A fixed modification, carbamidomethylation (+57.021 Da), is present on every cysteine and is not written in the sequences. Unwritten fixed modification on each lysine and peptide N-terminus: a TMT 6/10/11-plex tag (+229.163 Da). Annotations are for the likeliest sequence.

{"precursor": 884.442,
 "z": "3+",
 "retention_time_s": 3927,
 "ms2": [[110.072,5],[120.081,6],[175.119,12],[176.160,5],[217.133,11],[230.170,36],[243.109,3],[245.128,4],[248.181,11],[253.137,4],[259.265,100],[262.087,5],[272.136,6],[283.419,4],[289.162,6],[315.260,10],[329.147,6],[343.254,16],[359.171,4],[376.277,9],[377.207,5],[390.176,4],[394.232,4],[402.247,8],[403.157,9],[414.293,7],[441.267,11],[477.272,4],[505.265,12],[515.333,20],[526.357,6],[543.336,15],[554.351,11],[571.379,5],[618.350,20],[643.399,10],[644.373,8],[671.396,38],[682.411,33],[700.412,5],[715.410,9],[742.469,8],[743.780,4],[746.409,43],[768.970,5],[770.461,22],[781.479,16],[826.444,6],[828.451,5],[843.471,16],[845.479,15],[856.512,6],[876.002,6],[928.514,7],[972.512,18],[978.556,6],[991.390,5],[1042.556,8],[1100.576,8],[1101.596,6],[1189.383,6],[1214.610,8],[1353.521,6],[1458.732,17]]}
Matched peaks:
175.119 → y1 +R
289.162 → y2 +N
402.247 → y3 +L
515.333 → y4 +L
644.373 → y5 +E
715.410 → y6 +A
843.471 → y7 +Q
972.512 → y8 +E
1100.576 → y9 +Q
1214.610 → y10 +N
1458.732 → y12 +PF
377.207 → b1 +M(ox)
505.265 → b2 +Q
618.350 → b3 +L
746.409 → b4 +Q
845.479 → b5 +V
272.136 → y2-NH3
826.444 → y7-NH3
441.267 → b2-CH4SO
554.351 → b3-CH4SO
682.411 → b4-CH4SO
781.479 → b5-CH4SO
828.451 → b5-NH3
928.514 → b6-CH4SO
1042.556 → b7-CH4SO
477.272 → a2
329.147 → int(EQA)
359.171 → int(PFN)
390.176 → int(FNQ)
120.081 → immonium F
230.170 → whole tag
Top hit: M(ox)QLQVM(ox)NSPFNQEQAELLNR
Certainty: confident, 99%
Molecular formula: C109[13C]4H184N31[15N]O37S2
Monoisotopic mass: 2650.3046 Da
Matched intensity: 52%
Protein match: Sulfite reductase [NADPH] flavoprotein alpha-component (cysJ, O32214)
Precursor neutral mass: 2650.304 Da
Order not fixed by the main ion series: M6-S8, P9-F10

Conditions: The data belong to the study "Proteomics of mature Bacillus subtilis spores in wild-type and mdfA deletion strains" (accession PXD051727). This one is from Bacillus subtilis PY79. Conditions of this sample: strain: PY79; material: mature spores; extract: high pH reversed-phase peptide fraction; fraction: 4. For digestion, trypsin was used. Measured on Orbitrap Fusion.